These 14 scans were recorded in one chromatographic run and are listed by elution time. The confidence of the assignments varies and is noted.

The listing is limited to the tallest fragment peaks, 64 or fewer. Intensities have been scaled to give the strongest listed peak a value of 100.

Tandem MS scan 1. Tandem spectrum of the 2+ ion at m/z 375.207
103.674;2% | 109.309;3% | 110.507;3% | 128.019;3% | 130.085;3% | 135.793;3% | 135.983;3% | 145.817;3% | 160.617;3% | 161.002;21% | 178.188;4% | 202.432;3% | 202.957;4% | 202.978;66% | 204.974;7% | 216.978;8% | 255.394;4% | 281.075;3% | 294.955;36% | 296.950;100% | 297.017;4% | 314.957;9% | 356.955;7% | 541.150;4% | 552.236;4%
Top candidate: no reliable match

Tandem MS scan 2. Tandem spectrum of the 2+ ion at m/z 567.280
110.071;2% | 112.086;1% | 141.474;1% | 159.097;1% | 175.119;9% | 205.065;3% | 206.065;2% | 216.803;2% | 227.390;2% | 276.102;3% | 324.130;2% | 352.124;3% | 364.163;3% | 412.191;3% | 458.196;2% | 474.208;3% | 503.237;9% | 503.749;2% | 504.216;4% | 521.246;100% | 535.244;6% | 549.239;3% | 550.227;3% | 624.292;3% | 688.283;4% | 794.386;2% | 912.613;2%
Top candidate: unassigned

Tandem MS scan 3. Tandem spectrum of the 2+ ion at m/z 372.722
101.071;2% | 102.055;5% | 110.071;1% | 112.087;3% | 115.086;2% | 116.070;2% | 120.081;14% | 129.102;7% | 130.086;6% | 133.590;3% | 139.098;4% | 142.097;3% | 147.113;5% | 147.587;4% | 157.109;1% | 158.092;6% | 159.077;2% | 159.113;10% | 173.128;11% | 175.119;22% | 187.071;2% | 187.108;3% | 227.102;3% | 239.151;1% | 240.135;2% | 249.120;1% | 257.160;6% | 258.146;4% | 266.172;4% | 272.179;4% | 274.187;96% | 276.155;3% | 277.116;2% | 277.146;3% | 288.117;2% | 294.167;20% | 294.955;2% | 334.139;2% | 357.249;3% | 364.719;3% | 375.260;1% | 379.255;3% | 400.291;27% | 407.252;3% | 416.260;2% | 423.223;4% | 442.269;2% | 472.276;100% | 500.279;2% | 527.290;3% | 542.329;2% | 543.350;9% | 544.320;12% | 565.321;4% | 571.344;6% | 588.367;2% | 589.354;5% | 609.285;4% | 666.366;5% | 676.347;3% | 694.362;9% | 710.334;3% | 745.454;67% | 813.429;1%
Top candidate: no reliable match

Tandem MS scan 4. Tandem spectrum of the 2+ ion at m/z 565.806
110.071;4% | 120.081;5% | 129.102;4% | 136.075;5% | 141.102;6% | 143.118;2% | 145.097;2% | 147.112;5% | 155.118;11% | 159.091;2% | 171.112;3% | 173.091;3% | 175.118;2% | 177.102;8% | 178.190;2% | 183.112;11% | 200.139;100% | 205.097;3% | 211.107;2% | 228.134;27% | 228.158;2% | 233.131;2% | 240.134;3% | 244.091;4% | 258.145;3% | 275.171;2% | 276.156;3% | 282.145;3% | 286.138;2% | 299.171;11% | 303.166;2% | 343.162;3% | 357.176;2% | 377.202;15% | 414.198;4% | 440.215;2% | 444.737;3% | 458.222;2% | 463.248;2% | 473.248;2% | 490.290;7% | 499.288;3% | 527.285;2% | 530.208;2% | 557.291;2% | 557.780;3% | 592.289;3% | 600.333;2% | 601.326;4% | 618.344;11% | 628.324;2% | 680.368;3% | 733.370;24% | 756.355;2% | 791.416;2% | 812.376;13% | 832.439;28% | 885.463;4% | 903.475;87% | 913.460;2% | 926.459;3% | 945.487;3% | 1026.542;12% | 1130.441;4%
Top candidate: no reliable match

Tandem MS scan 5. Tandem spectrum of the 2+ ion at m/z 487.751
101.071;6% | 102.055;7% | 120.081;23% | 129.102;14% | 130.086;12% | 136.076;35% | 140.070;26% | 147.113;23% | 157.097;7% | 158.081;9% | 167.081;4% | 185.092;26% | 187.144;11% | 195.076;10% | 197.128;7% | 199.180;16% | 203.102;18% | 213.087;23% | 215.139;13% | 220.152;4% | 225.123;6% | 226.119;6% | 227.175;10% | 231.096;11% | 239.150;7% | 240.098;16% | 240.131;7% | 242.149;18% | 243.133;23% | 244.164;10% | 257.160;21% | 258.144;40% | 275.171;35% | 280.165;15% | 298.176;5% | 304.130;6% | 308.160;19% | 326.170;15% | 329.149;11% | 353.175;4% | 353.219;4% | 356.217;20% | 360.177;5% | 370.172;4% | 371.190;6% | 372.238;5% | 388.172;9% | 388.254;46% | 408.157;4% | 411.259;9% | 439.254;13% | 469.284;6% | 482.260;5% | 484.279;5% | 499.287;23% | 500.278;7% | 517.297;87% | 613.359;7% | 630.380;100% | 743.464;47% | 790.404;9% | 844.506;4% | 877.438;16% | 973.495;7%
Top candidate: no reliable match

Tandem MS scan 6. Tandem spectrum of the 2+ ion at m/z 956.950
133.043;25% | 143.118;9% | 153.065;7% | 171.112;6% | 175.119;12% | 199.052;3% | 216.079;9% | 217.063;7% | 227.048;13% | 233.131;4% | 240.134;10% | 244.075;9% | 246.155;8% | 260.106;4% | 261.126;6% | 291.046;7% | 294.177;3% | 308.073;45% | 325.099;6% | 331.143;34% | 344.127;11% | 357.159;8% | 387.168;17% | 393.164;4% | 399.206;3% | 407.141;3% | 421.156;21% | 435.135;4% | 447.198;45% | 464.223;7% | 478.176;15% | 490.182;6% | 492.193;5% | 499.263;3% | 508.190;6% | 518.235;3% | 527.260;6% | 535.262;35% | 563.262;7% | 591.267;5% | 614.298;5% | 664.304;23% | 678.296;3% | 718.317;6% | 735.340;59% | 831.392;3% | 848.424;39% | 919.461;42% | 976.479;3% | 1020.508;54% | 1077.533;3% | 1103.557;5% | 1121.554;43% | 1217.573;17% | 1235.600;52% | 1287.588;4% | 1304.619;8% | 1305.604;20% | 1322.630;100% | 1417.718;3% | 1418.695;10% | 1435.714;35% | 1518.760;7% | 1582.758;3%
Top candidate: unassigned

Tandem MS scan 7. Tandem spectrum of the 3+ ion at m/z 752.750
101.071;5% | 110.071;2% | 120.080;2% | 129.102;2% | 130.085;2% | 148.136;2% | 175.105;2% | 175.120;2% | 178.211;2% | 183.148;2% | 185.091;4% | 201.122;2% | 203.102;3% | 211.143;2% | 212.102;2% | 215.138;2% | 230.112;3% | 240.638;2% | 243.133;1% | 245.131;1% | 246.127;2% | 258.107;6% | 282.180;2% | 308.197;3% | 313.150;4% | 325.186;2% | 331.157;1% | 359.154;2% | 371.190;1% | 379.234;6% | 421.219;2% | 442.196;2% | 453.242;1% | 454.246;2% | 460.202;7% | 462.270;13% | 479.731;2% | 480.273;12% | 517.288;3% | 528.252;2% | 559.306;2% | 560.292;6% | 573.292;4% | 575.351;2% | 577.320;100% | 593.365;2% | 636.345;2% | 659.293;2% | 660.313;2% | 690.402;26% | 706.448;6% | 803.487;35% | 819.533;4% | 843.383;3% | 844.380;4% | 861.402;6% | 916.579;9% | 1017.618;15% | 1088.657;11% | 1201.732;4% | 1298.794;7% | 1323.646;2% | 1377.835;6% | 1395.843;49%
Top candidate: unknown

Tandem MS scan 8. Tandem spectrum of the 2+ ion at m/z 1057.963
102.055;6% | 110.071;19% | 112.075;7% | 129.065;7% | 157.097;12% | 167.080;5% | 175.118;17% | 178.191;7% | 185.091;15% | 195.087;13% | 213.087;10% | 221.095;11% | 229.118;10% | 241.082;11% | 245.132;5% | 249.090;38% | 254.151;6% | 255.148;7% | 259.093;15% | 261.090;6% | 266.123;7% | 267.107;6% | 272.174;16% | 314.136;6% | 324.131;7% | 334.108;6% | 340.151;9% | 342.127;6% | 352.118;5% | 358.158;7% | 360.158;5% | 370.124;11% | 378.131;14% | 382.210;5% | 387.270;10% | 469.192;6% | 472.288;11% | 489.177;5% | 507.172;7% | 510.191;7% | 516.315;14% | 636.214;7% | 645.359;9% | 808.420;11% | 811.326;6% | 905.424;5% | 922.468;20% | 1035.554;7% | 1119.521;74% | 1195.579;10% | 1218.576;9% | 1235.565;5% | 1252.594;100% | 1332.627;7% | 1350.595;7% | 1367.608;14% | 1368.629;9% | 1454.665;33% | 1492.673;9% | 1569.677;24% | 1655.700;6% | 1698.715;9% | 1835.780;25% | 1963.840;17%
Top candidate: WLC[+57.0215]YC[+57.0215]NVPQFC[+57.0215]DSLPR
Probability: 0.95
Identified fragments:
m/z 1119.521: y9
m/z 175.118: y1
m/z 272.174: y2
m/z 472.288: y4
m/z 1218.576: y10
m/z 1492.673: y12
m/z 1332.627: y11
m/z 255.148: y2-NH3
m/z 1350.595: b10-H2O
m/z 1655.700: y13

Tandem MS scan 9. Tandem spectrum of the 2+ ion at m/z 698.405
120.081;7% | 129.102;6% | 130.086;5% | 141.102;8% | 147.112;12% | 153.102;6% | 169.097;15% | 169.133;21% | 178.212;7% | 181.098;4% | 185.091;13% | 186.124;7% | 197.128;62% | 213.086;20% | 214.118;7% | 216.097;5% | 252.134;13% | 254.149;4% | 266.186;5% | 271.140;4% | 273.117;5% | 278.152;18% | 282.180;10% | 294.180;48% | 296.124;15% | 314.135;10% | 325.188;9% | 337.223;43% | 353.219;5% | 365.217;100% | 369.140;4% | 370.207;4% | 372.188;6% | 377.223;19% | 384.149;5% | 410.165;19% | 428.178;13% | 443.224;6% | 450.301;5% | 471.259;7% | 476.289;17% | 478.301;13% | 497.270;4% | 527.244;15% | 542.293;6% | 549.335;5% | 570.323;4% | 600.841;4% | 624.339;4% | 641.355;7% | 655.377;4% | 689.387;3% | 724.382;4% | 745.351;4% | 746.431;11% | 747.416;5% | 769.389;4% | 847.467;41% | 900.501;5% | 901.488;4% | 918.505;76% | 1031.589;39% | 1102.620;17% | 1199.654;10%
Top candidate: not identified

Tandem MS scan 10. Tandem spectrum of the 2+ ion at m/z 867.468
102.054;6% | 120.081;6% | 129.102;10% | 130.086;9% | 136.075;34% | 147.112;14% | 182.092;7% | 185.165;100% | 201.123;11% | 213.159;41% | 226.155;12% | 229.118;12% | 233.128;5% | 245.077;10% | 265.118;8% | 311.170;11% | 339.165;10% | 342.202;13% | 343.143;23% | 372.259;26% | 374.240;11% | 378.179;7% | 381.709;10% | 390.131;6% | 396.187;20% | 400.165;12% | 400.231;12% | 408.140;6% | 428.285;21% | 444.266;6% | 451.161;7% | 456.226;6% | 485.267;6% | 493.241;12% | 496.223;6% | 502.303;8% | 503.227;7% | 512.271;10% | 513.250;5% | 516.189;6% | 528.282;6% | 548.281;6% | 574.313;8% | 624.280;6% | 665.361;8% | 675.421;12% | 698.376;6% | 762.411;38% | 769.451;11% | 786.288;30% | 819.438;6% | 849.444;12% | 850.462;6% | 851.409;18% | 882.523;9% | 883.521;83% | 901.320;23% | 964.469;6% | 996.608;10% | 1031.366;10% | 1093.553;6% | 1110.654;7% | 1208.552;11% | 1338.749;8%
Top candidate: none found

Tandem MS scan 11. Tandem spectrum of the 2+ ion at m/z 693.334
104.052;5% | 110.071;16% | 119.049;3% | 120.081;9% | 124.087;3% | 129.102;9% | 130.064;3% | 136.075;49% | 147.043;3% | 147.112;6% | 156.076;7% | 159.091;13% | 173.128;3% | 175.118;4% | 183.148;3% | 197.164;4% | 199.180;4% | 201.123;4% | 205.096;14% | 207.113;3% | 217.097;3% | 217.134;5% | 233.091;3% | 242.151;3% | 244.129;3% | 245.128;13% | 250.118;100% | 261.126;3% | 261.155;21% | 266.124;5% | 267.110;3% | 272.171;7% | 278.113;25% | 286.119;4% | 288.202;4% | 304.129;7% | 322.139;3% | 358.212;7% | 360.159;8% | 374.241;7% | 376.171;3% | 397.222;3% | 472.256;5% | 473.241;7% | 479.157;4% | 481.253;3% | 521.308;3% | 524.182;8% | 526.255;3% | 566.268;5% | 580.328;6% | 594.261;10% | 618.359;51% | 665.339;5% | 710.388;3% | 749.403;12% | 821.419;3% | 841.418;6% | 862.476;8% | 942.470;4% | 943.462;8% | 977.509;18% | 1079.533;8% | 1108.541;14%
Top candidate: unknown

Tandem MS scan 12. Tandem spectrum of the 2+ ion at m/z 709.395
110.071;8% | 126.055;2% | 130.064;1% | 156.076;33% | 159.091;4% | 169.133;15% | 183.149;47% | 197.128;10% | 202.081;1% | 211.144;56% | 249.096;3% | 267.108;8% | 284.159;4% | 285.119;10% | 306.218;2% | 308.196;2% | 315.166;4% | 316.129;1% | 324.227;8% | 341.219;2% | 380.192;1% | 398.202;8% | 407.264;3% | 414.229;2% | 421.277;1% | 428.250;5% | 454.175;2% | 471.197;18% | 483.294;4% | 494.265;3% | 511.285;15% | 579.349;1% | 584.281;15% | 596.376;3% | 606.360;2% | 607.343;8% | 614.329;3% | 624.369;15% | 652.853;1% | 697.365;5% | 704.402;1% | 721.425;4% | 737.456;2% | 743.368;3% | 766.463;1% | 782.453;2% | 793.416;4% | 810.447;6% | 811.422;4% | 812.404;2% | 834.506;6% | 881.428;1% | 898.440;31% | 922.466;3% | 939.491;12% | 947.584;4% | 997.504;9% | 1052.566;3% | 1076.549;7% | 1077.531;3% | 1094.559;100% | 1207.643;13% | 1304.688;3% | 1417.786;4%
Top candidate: unknown

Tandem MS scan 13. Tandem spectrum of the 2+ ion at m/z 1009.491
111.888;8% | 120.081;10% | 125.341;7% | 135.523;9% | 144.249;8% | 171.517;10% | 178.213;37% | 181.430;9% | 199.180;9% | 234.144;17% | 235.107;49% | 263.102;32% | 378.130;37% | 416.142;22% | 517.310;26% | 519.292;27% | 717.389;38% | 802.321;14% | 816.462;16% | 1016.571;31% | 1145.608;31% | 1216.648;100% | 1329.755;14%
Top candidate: not identified

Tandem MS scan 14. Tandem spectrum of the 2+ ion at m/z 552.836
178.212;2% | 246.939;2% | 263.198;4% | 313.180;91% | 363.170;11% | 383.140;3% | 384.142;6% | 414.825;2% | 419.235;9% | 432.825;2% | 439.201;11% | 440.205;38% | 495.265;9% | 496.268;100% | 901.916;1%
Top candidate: not identified

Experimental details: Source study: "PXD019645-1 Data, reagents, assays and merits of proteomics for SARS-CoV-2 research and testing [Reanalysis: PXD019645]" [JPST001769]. Enzyme: trypsin. Instrument = Orbitrap Fusion Lumos.